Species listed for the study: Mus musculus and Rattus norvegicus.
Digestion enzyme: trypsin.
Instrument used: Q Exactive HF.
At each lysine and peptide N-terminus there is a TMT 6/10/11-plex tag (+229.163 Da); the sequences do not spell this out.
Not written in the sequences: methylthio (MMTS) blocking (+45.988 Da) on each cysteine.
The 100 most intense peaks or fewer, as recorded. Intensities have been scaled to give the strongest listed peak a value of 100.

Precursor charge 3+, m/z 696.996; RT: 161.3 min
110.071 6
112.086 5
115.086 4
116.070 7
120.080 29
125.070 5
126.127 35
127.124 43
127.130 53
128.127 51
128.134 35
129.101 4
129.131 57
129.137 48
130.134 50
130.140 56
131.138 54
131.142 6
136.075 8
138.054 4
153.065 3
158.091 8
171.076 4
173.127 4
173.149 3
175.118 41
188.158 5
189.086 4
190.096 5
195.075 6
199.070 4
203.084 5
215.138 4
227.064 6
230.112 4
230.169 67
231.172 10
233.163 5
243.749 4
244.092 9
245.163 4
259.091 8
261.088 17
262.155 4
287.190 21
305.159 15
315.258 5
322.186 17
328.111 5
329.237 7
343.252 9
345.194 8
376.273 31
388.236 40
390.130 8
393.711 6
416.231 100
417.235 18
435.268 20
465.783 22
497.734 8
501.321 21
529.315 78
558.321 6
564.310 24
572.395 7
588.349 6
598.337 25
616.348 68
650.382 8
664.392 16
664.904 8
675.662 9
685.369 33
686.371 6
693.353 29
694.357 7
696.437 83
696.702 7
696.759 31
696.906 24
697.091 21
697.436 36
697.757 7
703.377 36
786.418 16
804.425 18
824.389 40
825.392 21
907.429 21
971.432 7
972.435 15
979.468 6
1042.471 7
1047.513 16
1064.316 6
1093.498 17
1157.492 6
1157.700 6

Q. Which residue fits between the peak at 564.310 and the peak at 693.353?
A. Observed 129.043, residue mass 129.043, matched to glutamate (E).

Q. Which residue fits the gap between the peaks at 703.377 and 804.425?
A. Measured gap 101.048 versus residue mass 101.048: a match to threonine (T).

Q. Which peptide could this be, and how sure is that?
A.
1. GEISSTQDAM[Oxidation]MEEIFR	95%

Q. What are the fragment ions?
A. 112.086 (imm(R-NH3)) | 120.080 (imm(F)) | 126.127 (reporter) | 127.124 (reporter) | 127.130 (reporter) | 128.127 (reporter) | 128.134 (reporter) | 129.131 (reporter) | 129.137 (reporter) | 130.134 (reporter) | 130.140 (reporter) | 131.138 (reporter) | 131.142 (reporter) | 158.091 (y1-NH3) | 171.076 (int(ST-H2O)) | 175.118 (y1) | 189.086 (int(ST)) | 230.112 (int(TQ)) | 230.169 (cleaved tag) | 231.172 (cleaved tag 13C) | 244.092 (int(QD)) | 259.091 (int(EE)) | 261.088 (int(ME)) | 287.190 (b1) | 305.159 (y2-NH3) | 322.186 (y2) | 388.236 (a2) | 390.130 (int(MEE)) | 416.231 (b2) | 417.235 (b2 13C) | 435.268 (y3) | 501.321 (a3) | 529.315 (b3) | 564.310 (y4) | 588.349 (a4) | 598.337 (b4-H2O) | 616.348 (b4) | 675.662 (prec-CH4SO³⁺) | 685.369 (b5-H2O) | 686.371 (b5-H2O 13C) | 693.353 (y5) | 694.357 (y5 13C) | 703.377 (b5) | 786.418 (b6-H2O) | 804.425 (b6) | 824.389 (y6) | 825.392 (y6 13C) | 907.429 (y7-CH4SO) | 971.432 (y7) | 1042.471 (y8) | 1047.513 (b8) | 1093.498 (y9-CH4SO) | 1157.492 (y9)

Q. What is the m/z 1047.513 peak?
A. The ion b8 accounts for m/z 1047.513: the first 8 residues (GEISSTQD), charge 1+.

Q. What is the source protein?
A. Bleomycin hydrolase (Blmh, Q8R016, Mus musculus), residues 203 to 218 (shared; other genes: 1).

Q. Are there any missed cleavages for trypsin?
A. None present.